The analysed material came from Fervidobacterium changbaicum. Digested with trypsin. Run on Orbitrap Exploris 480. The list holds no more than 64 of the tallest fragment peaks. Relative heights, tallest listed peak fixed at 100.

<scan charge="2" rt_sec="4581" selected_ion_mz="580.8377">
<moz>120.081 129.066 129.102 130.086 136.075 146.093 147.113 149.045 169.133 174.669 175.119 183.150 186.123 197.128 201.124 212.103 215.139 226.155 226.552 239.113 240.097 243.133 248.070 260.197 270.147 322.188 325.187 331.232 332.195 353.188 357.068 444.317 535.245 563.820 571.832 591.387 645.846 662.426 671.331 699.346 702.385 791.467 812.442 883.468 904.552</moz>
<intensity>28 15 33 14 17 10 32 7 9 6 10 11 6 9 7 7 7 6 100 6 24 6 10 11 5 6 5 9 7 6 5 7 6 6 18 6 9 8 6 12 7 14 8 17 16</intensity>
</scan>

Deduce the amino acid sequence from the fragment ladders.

With m/z 580.8377 and charge 2+, the precursor has a neutral mass of 1159.661 Da.

y ladder from the C-terminus, baseline water + proton = 19.018:
y1 147.113: +128.095 = K
y2 260.197: +113.084 = L/I
y3 331.232: +71.035 = A
y4 444.317: +113.085 = L/I
y5 591.387: +147.070 = F
y6 662.426: +71.039 = A
y7 791.467: +129.041 = E
y8 904.552: +113.085 = L/I
Difference between MH+ and the last y ion: 256.12 = a mass that would fit Q + Q

Result: [256.12]LEAFLALK, incomplete where a mass is shown. Read L as L or I.

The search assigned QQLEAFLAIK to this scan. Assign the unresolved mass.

QQ accounts for the 256.12 gap (calc. 256.117).
The whole peptide comes to 1159.660 Da, against 1159.661 measured.

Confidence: almost certain
Peak annotations: 147.113 (y1); 260.197 (y2); 331.232 (y3); 444.317 (y4); 591.387 (y5); 662.426 (y6); 791.467 (y7); 904.552 (y8); 129.102 (y1-H2O); 130.086 (y1-NH3); 239.113 (b2-H2O); 240.097 (b2-NH3); 699.346 (b6-H2O); 883.468 (b8-H2O); 571.832 (precursor-H2O^2); 215.139 (internal-LE-CO); 243.133 (internal-LE); 332.195 (internal-AFL); 120.081 (imm. F)